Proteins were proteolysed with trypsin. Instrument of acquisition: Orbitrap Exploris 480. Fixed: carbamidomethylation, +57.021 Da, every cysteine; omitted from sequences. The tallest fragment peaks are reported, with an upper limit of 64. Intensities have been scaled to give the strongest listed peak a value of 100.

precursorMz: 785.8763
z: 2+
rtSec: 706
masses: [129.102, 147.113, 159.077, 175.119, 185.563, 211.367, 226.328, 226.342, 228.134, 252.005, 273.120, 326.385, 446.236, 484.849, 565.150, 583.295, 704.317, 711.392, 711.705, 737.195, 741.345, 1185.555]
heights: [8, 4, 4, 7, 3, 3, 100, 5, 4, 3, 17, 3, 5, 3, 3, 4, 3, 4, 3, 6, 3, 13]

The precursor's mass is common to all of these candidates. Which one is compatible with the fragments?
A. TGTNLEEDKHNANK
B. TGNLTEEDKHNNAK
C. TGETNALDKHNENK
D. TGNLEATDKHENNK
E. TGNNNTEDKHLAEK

Best fit: B
b and y ions matched in the spectrum: 5 for A, 7 for B, 2 for C, 4 for D and 3 for E.

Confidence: near certain, 99%
Ion assignments: b3 (273.120); y10 (1185.555); y1-H2O (129.102); y4 (446.236); y6 (711.392); y1 (147.113); y5 (583.295); b2 (159.077); b13-NH3^2 (704.317)